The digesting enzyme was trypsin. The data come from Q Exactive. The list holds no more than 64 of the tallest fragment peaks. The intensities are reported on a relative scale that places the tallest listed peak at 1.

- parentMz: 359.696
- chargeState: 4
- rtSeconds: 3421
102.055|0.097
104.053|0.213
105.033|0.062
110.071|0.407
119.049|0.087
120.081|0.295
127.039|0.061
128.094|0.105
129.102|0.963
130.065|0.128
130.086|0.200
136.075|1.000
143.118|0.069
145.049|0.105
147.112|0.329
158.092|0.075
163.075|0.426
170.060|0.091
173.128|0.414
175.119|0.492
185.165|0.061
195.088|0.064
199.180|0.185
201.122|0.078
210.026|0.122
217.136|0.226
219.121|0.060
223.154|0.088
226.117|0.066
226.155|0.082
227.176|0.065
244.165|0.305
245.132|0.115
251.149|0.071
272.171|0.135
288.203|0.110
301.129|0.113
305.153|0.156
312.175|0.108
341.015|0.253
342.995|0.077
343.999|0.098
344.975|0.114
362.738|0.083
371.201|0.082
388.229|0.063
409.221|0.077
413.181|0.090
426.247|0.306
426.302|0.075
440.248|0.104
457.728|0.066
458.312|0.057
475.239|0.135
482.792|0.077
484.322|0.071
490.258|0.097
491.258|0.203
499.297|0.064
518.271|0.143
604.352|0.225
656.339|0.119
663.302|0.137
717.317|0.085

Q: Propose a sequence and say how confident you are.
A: KALIVGHC[+57.0215]MPGPR
How sure: 99%
Could also be: none

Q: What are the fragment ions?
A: 104.053 (immonium M), 110.071 (immonium H), 158.092 (y1-NH3), 175.119 (y1), 272.171 (y2), 409.221 (y4-NH3), 426.247 (y4), 426.302 (b4), 440.248 (b8²⁺), 717.317 (y6)

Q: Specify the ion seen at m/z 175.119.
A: At m/z 175.119: y1, corresponding to the last residue (R), charge 1+.

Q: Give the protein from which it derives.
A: Large ribosomal subunit protein uL14m (MRPL14, Q6P1L8, Homo sapiens), residues 83 to 95.

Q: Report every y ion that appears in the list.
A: y1, y2, y4 and y6.